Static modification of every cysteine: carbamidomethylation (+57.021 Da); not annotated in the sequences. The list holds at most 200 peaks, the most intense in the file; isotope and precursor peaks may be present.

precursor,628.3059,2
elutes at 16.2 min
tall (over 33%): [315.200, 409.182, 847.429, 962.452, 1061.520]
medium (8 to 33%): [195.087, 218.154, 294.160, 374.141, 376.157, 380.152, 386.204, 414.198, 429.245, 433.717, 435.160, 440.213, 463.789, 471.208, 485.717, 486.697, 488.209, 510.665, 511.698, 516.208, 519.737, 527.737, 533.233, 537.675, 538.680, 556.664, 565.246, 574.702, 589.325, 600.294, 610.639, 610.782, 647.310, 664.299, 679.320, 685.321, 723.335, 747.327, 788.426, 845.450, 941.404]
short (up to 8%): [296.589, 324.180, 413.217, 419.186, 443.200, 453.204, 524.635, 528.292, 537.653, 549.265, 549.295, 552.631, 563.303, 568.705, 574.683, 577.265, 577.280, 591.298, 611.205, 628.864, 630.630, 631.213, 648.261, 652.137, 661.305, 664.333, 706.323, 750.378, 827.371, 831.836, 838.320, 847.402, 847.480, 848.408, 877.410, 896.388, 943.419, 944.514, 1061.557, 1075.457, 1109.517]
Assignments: 218.154 [y_2 +AK], 315.200 [y_3 +P], 429.245 [y_4 +N], 750.378 [y_7 +ASY], 847.429 [y_8 +P], 962.452 [y_9 +D], 1061.520 [y_10 +V], 195.087 [b_2 +GH], 294.160 [b_3 +V], 409.182 [b_4 +D], 577.280 [b_6 +PA], 664.299 [b_7 +S], 827.371 [b_8 +Y], 941.404 [b_9 +N], 471.208 [b_9++], 519.737 [b_10++ +P], 1109.517 [b_11 +A], 533.233 [PASYN internal]
ID: GHVDPASYNPAK, probability 99%
Molecular formula: C55H82N16O18
Precursor mass error: -1.6 ppm
Intensity explained: 48%
Cleavages seen: 10 of 11
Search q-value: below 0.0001
Residues whose order the peaks leave open: G1-H2

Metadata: Species sampled: Bos taurus. The study compares the proteome of bovine embryos developed in vivo (recovered from superovulated, inseminated donors) with embryos produced in vitro, to assess the maternal contribution to early development. Pools of 4 grade-1 embryos at five stages (4-6 cell, 8-12 cell, morula, compact morula, blastocyst) were analysed by label-free quantitative nanoLC-MS/MS, with 3-4 pools per origin and stage. Proteins were cut into peptides with trypsin. Instrument | timsTOF.